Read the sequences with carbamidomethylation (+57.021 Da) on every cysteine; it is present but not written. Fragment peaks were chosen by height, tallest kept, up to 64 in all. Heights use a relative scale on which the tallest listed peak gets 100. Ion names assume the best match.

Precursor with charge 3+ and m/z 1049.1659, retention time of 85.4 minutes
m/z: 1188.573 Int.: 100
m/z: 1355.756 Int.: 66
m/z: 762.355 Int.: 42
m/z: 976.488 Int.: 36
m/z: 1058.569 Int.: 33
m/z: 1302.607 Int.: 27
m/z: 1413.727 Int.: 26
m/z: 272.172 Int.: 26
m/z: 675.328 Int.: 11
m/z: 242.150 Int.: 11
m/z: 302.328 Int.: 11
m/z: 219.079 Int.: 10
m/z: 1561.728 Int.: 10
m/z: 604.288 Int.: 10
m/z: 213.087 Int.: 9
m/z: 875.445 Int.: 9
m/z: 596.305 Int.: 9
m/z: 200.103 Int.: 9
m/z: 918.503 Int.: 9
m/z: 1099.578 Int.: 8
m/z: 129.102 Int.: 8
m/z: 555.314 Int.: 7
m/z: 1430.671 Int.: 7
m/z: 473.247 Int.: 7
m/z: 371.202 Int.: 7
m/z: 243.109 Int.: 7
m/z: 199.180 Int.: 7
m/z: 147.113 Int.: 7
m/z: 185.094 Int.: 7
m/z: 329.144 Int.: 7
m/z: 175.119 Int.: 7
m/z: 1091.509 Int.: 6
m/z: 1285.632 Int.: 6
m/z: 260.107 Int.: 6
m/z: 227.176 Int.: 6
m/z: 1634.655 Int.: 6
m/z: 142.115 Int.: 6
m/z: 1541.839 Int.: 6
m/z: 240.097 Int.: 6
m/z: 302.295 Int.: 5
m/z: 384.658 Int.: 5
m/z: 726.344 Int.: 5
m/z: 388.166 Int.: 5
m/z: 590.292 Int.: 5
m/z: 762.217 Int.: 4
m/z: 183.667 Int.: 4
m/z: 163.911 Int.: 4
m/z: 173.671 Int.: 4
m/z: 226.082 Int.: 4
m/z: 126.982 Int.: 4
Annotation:
175.119,y1+
272.172,y2+
473.247,y4+
604.288,y5+
675.328,y6+
762.355,y7+
976.488,y9+
1091.509,y10+
1188.573,y11+
1302.607,y12+
1430.671,y13+
1561.728,y14+
219.079,b2+
875.445,b8+
185.094,PD-CO internal
200.103,AQ internal
213.087,PD internal
242.150,LQ internal
243.109,QN internal
260.107,QM internal
388.166,QMQ internal
596.305,PDLAAQ internal
Call: SMLQSLSQNPDLAAQMQNPDTLSAMSNPR (near certain, 99%)
Formula: C128H213N39O47S3
Precursor mass error: +3.8 ppm
Cleavages seen: 14 of 28
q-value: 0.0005
Neutral mass: 3144.476 Da

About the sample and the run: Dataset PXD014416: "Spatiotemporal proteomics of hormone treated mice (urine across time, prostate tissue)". The sample under study is from Mus musculus. Sample details: material: prostate; treatment: untreated; time: 8 weeks. The sample was digested using trypsin. Peptides were fragmented with HCD and the spectra were recorded on Q Exactive.